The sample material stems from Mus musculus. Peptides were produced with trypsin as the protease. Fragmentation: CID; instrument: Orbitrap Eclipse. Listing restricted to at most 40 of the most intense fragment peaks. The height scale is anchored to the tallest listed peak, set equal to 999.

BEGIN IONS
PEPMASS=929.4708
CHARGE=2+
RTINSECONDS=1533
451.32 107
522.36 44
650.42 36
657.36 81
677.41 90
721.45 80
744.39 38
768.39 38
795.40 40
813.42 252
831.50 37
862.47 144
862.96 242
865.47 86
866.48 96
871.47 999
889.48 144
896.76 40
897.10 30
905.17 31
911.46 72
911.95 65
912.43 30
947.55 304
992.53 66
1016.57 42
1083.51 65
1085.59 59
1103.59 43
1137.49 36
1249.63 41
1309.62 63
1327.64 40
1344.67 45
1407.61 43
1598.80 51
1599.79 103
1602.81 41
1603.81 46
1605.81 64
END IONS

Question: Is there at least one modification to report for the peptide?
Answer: Yes. Present: a TMTpro tag on the N-terminus, phosphorylation on S5 and a TMTpro tag on K11.

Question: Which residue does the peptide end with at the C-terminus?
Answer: Lysine, written K.

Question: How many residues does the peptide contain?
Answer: The peptide has 11 residues.

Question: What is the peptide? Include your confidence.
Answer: {"(+304.21)-TNHSS(+79.97)PEAQAK(+304.21)": "99%"}

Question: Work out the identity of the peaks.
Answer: 451.32 [y1], 522.36 [y2], 650.42 [y3], 657.36 [b3], 721.45 [y4], 744.39 [b4], 813.42 [b5-H3PO4], 947.55 [y6], 1016.57 [y7-H3PO4], 1137.49 [b7], 1407.61 [b10]